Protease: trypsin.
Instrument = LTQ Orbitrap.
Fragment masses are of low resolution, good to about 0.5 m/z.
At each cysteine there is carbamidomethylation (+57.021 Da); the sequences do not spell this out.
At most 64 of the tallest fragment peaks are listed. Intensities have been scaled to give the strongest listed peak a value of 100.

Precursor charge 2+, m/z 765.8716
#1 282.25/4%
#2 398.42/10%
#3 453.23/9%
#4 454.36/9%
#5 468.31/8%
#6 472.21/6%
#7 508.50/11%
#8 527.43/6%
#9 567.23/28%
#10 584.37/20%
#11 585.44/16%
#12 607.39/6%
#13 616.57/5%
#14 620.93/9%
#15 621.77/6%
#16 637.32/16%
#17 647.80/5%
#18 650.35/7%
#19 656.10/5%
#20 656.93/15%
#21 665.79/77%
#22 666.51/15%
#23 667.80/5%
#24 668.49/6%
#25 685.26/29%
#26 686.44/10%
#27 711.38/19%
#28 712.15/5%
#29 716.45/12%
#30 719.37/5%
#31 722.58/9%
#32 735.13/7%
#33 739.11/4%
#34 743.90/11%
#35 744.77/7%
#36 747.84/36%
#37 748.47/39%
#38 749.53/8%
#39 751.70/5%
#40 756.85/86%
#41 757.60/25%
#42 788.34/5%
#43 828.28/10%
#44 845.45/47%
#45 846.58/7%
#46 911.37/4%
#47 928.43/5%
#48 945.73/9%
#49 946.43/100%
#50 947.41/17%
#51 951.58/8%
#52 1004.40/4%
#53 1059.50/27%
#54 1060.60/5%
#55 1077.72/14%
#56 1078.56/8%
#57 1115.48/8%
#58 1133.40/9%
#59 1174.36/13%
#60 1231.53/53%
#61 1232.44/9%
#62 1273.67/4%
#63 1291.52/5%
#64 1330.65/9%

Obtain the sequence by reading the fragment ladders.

Precursor (2+) at m/z 765.8716: neutral mass 1529.729 Da.

Reading from the C-terminal end, the y series starts at water plus a proton (19.018):
y? 398.42: +379.40 = a gap, left open
y? 527.43: +129.01 = E
y? 584.37: +56.94 = G
y? 685.26: +100.89 = T
y? 845.45: +160.19 = C(+57.02)
y? 946.43: +100.98 = T
y? 1059.50: +113.07 = L/I
y? 1174.36: +114.86 = D
y? 1231.53: +57.17 = G
y? 1330.65: +99.12 = V
From the last y ion to the intact peptide (MH+): 200.09 = a gap that may be A + E, or L/I + S, or T + V (this step gives no order)

The b ions, taken from the N-terminus, build up from a proton (1.007):
b? 472.21: +471.20 = a gap, left open
b? 1004.40: +532.19 = a gap, left open
b? 1133.40: +129.00 = E
b? 1291.52: +158.12 = a gap that may be A + S, or G + T (this step gives no order)
Last b ion to MH+ minus water: 221.21 = a gap, left open

Combined: <200.09>VGDLTCTGE<158.12><221.21>. These steps give only the mass of each gap. Mass does not tell L from I, so L stands for either.

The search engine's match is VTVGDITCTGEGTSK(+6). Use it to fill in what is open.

200.09 = VT (calculated 200.116)
158.12 = GT (calculated 158.069)
221.21 = SK(+6) (calculated 221.147)
Total: 1529.734 Da calculated, 1529.729 Da from the precursor.

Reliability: 0.99
Peak labels: {"b3-H2O": 282.25, "y4": 398.42, "b5": 472.21, "y5": 527.43, "b6-H2O or y6-NH3": 567.23, "y6": 584.37, "y12-H2O^2": 607.39, "y12^2": 616.57, "y13-H2O^2": 656.93, "y13^2": 665.79, "y7": 685.26, "y14^2": 716.45, "precursor-H2O^2": 756.85, "b8-H2O or y8-NH3": 828.28, "y8": 845.45, "y9-H2O": 928.43, "y9": 946.43, "b10": 1004.40, "y10": 1059.50, "y10 M+1": 1060.60, "b11-H2O": 1115.48, "b11": 1133.40, "y11": 1174.36, "y12": 1231.53, "y12 M+1": 1232.44, "b13-H2O": 1273.67, "b13": 1291.52, "y13": 1330.65}